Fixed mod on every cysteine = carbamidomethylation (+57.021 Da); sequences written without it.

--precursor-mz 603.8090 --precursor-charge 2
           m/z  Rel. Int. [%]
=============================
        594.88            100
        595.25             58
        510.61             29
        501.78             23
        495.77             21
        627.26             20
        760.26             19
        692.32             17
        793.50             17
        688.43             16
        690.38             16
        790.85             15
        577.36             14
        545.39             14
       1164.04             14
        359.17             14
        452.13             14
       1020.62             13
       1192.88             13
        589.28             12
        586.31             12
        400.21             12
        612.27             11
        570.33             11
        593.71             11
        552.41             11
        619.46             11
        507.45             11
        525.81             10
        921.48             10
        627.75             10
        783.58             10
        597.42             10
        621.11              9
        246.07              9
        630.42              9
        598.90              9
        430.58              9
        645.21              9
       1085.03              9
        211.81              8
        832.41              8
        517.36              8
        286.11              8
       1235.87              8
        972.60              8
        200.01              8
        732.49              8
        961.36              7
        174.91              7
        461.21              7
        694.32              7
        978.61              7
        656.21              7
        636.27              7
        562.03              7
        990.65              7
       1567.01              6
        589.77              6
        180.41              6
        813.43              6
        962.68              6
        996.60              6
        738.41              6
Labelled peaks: 174.91 = y1; 246.07 = y2; 359.17 = y3; 577.36 = y5; 692.32 = y6; 793.50 = y7; 921.48 = y8; 461.21 = y8(2+); 1020.62 = y9; 286.11 = b3; 630.42 = b6; 961.36 = b9; 612.27 = b6-18; 760.26 = b7-17; 594.88 = p-18(2+)
Proposed sequence: GEVQTDFALAR
Match confidence: confident, 99%
Next best: none in contention
Elemental formula: C52H83N15O18 | Calculated mass: 1205.6041 Da | Error: -0.5 ppm | Share of listed intensity explained: 32% | Bond coverage: 8 of 10 | Organism: Desulfonema magnum | Order not fixed by the main ion series: G1-E2, F7-A8

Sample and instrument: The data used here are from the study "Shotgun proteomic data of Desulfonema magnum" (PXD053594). The sample was taken from Desulfonema magnum str. Montpellier. Sample details: material: cells; medium: 4-hydroxybenzoate; extract: whole-cell lysate, in-solution tryptic digest (shotgun). Protease used: trypsin. Instrument | Bruker Daltonics amaZon series. Fragment tolerance: 0.5 m/z.